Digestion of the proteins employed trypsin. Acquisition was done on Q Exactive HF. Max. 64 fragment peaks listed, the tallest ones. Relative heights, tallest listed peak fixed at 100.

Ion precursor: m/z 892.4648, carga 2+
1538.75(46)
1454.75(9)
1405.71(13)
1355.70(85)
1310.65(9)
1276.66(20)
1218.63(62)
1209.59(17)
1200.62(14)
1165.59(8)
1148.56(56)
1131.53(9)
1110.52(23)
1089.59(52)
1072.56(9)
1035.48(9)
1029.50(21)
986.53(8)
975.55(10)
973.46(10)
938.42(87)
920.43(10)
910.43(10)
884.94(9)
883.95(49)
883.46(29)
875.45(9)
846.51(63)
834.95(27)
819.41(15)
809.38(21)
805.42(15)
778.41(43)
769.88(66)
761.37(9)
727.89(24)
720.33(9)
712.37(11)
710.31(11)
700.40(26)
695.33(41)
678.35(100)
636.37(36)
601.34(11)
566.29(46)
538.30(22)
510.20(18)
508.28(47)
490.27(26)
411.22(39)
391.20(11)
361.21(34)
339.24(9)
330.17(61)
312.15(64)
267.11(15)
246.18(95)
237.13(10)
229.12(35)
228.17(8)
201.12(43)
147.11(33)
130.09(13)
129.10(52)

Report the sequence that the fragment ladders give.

In neutral form, the 2+ precursor at m/z 892.4648 has a mass of 1782.915 Da.

y series, read from the C-terminus, starting from water plus a proton (19.018):
y1 147.11: +128.09 = K
y2 246.18: +99.07 = V
y3 361.21: +115.03 = D
y4 508.28: +147.07 = F
y5 636.37: +128.09 = K
y7 846.51: +210.14 = a mass that would fit L/I + P
y8 975.55: +129.04 = E
y9 1089.59: +114.04 = N
y10 1218.63: +129.04 = E
y11 1355.70: +137.07 = H
y12 1454.75: +99.05 = V
Remainder from the last y ion to MH+: 329.17 = an unassigned stretch

b ladder (N-terminus first), start = proton (1.007):
b2 229.12: +228.11 = a mass that would fit D + L/I, or E + V, or M + P
b3 330.17: +101.05 = T
b5 566.29: +236.12 = a mass that would fit H + V
b6 695.33: +129.04 = E
b7 809.38: +114.05 = N
b8 938.42: +129.04 = E
b9 1035.48: +97.06 = P
b10 1148.56: +113.08 = L/I
b11 1276.66: +128.10 = K
b13 1538.75: +262.09 = a mass that would fit D + F, or M + M
(MH+ - H2O) less the final b ion: 227.16 = a mass that would fit K + V

From these steps alone: <gap 228.11>TVHENEPLKFDVK. Any L could be I.

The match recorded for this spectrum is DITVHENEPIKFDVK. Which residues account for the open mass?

DI weighs 228.111, for the gap of 228.11.
Calculated mass 1782.915 Da; observed 1782.915 Da.

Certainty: confident
Matched peaks:
147.11 y1+
246.18 y2+
361.21 y3+
508.28 y4+
636.37 y5+
846.51 y7+
975.55 y8+
1089.59 y9+
1218.63 y10+
1355.70 y11+
678.35 y11++
1454.75 y12+
727.89 y12++
778.41 y13++
834.95 y14++
229.12 b2+
330.17 b3+
566.29 b5+
695.33 b6+
809.38 b7+
938.42 b8+
1035.48 b9+
1148.56 b10+
1276.66 b11+
712.37 b12++
1538.75 b13+
769.88 b13++
819.41 b14++
129.10 y1-H2O+
130.09 y1-NH3+
228.17 y2-H2O+
490.27 y4-H2O+
1072.56 y9-NH3+
1200.62 y10-H2O+
312.15 b3-H2O+
411.22 b4-H2O+
1131.53 b10-NH3+
1405.71 b12-H2O+
761.37 b13-NH3++
201.12 a2+
538.30 a5+
910.43 a8+
883.46 precursor-H2O++
883.95 precursor-NH3++
237.13 internal VH
267.11 internal HE
339.24 internal PIK
391.20 internal KFD
510.20 internal HENE
601.34 internal PIKFD
700.40 internal PIKFDV